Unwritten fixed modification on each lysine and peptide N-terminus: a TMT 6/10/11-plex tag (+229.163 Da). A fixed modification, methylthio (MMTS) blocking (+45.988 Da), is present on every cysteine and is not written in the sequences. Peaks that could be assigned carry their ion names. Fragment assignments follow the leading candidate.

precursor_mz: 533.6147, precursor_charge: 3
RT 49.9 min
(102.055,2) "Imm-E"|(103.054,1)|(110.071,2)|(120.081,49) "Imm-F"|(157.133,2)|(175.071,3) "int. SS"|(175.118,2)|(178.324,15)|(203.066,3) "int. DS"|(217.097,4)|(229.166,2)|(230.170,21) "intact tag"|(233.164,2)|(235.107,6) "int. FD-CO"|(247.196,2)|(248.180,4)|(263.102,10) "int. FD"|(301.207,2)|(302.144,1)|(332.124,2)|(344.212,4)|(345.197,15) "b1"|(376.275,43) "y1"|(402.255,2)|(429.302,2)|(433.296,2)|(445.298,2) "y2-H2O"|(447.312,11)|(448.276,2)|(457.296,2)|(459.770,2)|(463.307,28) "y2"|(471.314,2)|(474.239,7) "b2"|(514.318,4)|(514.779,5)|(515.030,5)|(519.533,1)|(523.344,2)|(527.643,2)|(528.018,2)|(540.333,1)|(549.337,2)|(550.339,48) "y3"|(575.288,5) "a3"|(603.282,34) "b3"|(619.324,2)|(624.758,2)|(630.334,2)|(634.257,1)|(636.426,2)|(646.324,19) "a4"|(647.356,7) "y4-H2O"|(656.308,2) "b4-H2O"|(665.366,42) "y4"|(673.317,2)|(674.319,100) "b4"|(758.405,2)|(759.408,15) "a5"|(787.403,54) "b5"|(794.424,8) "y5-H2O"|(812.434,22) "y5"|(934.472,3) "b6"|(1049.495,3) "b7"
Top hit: N[+0.9840]EEAIFDSSK
Conf.: firm, 99%
Formula: C64[13C]8H113N13[15N]2O25 | Calculated monoisotopic mass: 1597.8241 Da | Precursor mass error: -1.2 ppm | Cleavages seen: 9 of 9 | Protein match: Titin (Ttn, A2ASS6) | Protein's organism: Mus musculus | Order not fixed by the main ion series: none

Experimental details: The sample under study is from Mus musculus. The peptides result from digestion with trypsin. Tandem mass spectra were obtained on Orbitrap Fusion Lumos.